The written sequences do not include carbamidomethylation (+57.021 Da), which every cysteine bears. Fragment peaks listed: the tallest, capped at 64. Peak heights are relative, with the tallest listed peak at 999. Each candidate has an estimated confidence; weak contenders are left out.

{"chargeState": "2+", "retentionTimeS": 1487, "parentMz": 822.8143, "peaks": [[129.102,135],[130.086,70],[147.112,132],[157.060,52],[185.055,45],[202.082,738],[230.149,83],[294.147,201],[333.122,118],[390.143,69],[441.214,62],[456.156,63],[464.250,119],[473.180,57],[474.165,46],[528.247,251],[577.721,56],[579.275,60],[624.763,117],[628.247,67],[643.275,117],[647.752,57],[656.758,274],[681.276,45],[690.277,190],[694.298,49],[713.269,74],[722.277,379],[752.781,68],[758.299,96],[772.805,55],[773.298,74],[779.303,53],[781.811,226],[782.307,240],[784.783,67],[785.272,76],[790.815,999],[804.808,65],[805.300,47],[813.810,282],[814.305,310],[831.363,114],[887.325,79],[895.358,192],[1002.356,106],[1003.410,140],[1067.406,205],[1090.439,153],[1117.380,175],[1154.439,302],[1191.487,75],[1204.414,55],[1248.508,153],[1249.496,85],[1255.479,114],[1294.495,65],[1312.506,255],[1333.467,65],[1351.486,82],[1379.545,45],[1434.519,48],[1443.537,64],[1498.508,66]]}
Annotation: 147.112 [y1 +K]; 294.147 [y2 +M(ox)]; 441.214 [y3 +F]; 528.247 [y4 +S]; 643.275 [y5 +D]; 758.299 [y6 +D]; 895.358 [y7 +H]; 1067.406 [y9 +GD]; 1154.439 [y10 +S]; 577.721 [y10++]; 1255.479 [y11 +T]; 628.247 [y11++]; 1312.506 [y12 +G]; 656.758 [y12++]; 1443.537 [y13 +M]; 722.277 [y13++]; 779.303 [y14++ +N]; 202.082 [b2 +SN]; 333.122 [b3 +M]; 390.143 [b4 +G]; 887.325 [b9]; 1002.356 [b10 +D]; 1117.380 [b11 +D]; 1204.414 [b12 +S]; 1351.486 [b13 +F]; 1498.508 [b14 +M(ox)]; 129.102 [y1-H2O]; 130.086 [y1-NH3]; 230.149 [y2-CH4SO]; 464.250 [y4-CH4SO]; 579.275 [y5-CH4SO]; 694.298 [y6-CH4SO]; 831.363 [y7-CH4SO]; 1003.410 [y9-CH4SO]; 1090.439 [y10-CH4SO]; 1191.487 [y11-CH4SO]; 1248.508 [y12-CH4SO]; 1294.495 [y12-H2O]; 647.752 [y12-H2O++]; 1379.545 [y13-CH4SO]; 690.277 [y13-CH4SO++]; 713.269 [y13-H2O++]; 185.055 [b2-NH3]; 473.180 [b5-H2O]; 474.165 [b5-NH3]; 1333.467 [b13-H2O]; 1434.519 [b14-CH4SO]; 790.815 [precursor-CH4SO++]; 813.810 [precursor-H2O++]; 814.305 [precursor-NH3++]
Top hit: SNMGTSGDHDDSFM(ox)K
Estimated probability: 99%
Mods: oxidation on M14 | Formula: C64H97N19O28S2 | Intensity explained: 86% | Bond coverage: 13 of 14

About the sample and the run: Sample origin: Homo sapiens. The digesting enzyme was trypsin. The spectra were recorded with HCD fragmentation.